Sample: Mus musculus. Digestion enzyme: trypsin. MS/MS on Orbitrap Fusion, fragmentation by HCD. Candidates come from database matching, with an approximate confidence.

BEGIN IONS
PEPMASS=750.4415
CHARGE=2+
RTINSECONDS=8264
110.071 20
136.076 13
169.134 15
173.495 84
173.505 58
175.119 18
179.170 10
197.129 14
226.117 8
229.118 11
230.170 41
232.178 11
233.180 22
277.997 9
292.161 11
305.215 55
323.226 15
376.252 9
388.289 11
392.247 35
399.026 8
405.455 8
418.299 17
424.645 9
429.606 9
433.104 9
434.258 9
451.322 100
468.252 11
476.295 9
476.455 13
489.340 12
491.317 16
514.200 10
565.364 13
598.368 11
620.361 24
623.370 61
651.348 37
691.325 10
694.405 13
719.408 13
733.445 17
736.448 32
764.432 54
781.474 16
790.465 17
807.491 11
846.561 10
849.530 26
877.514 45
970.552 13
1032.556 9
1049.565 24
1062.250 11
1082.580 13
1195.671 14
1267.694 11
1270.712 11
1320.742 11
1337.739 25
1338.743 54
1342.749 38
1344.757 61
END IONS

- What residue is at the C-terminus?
  Lysine, written K.

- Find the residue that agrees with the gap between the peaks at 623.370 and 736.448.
  Observed difference: 113.078. Matching residue: leucine or isoleucine (L/I). Residue mass: 113.084.

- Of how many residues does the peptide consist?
  It contains 8 residues.

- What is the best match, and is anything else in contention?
  (tmtpro)-SVC(cam)LIGDK(tmtpro), probability 99%

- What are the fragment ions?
  451.322 [y1 +K(tmtpro)] | 623.370 [y3 +GD] | 736.448 [y4 +I] | 849.530 [y5 +L] | 392.247 [b1 +(tmtpro)-S] | 491.317 [b2 +V] | 651.348 [b3 +C(cam)] | 764.432 [b4 +L] | 877.514 [b5 +I] | 1049.565 [b7 +GD] | 305.215 [whole tag]

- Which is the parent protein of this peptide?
  SWI/SNF-related matrix-associated actin-dependent regulator of chromatin subfamily A member 5 (Smarca5, Q91ZW3), residues 256 to 263.

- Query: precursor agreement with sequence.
  Using the theoretical m/z of 750.4410, one obtains an error of +0.7 ppm.

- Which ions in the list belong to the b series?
  b1, b2, b3, b4, b5 and b7.